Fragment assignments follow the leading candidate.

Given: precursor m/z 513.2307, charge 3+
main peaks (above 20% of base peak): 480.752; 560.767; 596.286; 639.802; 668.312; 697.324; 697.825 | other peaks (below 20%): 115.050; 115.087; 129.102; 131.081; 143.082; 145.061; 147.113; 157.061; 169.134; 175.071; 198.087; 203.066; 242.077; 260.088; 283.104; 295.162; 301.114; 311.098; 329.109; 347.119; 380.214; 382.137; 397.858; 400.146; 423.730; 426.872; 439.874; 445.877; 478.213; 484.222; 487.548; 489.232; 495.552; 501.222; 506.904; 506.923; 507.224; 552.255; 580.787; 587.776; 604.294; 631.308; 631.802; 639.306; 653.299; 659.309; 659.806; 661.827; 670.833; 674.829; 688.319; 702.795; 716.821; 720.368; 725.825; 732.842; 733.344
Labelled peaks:
  295.162 y6^2
  380.214 y8^2
  423.730 y9^2
  480.752 y10^2
  560.767 y11^2
  596.286 y12^2
  639.802 y13^2
  426.872 y13^3
  668.312 y14^2
  445.877 y14^3
  725.825 y15^2
  484.222 y15^3
  203.066 b2
  260.088 b3
  347.119 b4
  552.255 y11-NH3^2
  587.776 y12-NH3^2
  659.309 y14-H2O^2
  659.806 y14-NH3^2
  716.821 y15-H2O^2
  242.077 b3-H2O
  329.109 b4-H2O
  400.146 b5-H2O
  175.071 a2
  507.224 precursor-H2O^3
  115.050 int GG
  145.061 int GS
Sequence: SDGSAC[+57.0215]NSGISGGRGR - 99%
Modified residues: carbamidomethylation on C6
Molecular formula: C56H96N24O25S
Calculated mass: 1536.6699 Da
Mass error: +0.2 ppm
Matched intensity: 66%
Bond coverage: 9 of 15
Stretches of unproven order: G9-I10, S11-R16

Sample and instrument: Method used for fragmentation: HCD. No biological sample was used; the peptides were synthesised.